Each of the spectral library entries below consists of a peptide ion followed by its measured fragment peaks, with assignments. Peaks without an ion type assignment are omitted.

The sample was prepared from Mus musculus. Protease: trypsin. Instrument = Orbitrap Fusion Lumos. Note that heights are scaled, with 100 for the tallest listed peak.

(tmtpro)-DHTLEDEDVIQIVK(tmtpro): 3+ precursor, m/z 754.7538
```
110.0711	3 <Imm-H>
197.1282	2 <internal TL-H2O>
214.1548	2 <internal IQ-CO>
215.1388	2 <internal TL>
242.1497	4 <internal IQ>
245.0765	3 <internal ED>
279.1536	5 <b2++>
305.2143	7 <tag ion>
360.1036	3 <internal DED>
377.2143	5 <b4-H2O++>
420.2411	8 <b1>
441.7355	3 <b5-H2O++>
451.3198	30 <y1>
489.1462	2 <internal EDED>
529.3050	2 <a2>
550.3882	30 <y2>
557.3001	11 <b2>
563.7701	2 <b7-H2O++>
630.3531	2 <a3>
640.3371	14 <b3-H2O>
658.3478	24 <b3>
663.4723	13 <y3>
771.4312	13 <b4>
773.5187	2 <y4-H2O>
774.5043	6 <y4-NH3>
791.5309	6 <y4>
900.4744	17 <b5>
904.6138	3 <y5>
997.4905	5 <b6-H2O>
1015.5012	27 <b6>
1144.5437	13 <b7>
1241.5603	17 <b8-H2O>
1259.5706	100 <b8>
1330.6431	5 <a9>
1340.6278	2 <b9-H2O>
1358.6387	12 <b9>
```
Match confidence: very high

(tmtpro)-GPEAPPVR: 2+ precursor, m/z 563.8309
```
158.0921	13 <y1-NH3>
175.1186	64 <y1>
294.1808	11 <internal PPV>
298.1393	12 <internal PEA>
305.2140	39 <tag ion>
334.2417	5 <a1>
354.2133	19 <y3-NH3>
362.2357	27 <b1>
371.2392	7 <y3>
451.2661	80 <y4-NH3>
468.2925	47 <y4>
522.3026	7 <y5-NH3>
539.3297	100 <y5>
560.3361	10 <a3>
588.3308	60 <b3>
631.3731	13 <a4>
659.3679	76 <b4>
765.4235	17 <y7>
```
Match confidence: very high

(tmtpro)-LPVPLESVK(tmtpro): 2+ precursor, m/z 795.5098
```
169.1333	6 <internal PV-CO>
183.1488	11 <internal PL-CO>
197.1281	6 <internal PV>
211.1437	10 <internal PL>
294.1830	3 <internal PVP>
305.2139	46 <tag ion>
340.1862	14 <internal PLE>
390.3030	52 <a1>
418.2979	100 <b1>
427.2179	7 <internal PLES>
451.3193	44 <y1>
515.3505	10 <b2>
536.3063	3 <internal PVPLE>
550.3875	11 <y2>
586.4240	12 <a3>
614.4188	26 <b3>
637.4195	21 <y3>
748.4507	3 <y4-H2O>
766.4617	14 <y4>
879.5452	5 <y5>
958.5867	4 <y6-H2O>
976.5974	57 <y6>
1040.6306	2 <b7>
1075.6642	3 <y7>
1172.7177	19 <y8>
```
Match confidence: very high

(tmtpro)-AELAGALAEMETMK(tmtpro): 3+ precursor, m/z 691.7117
```
185.1280	3 <internal LA>
201.0866	7 <internal AE>
233.0949	3 <internal TM>
242.1494	3 <internal LAG>
261.0898	5 <internal EM>
305.2140	11 <tag ion>
376.2510	6 <b1>
451.3194	54 <y1>
505.2934	8 <b2>
582.3596	21 <y2>
590.3825	20 <a3>
600.3665	3 <b3-H2O>
618.3779	16 <b3>
683.4072	21 <y3>
689.4140	20 <b4>
746.4356	65 <b5>
789.4792	6 <a6>
794.4387	5 <y4-H2O>
812.4495	11 <y4>
817.4727	100 <b6>
930.5564	16 <b7>
943.4884	5 <y5>
1001.5931	6 <b8>
1130.6356	7 <b9>
```
Match confidence: very high

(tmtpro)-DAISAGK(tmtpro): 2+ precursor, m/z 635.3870
```
305.2132	100 <tag ion>
420.2398	96 <b1>
451.3182	98 <y1>
463.2814	7 <a2>
491.2766	85 <b2>
508.3393	38 <y2>
576.3652	28 <a3>
579.3762	33 <y3>
604.3602	44 <b3>
666.4079	50 <y4>
673.3832	10 <b4-H2O>
691.3910	36 <b4>
744.4197	10 <b5-H2O>
762.4283	16 <b5>
779.4926	33 <y5>
791.4518	7 <a6>
819.4504	22 <b6>
850.5264	29 <y6>
```
Match confidence: very high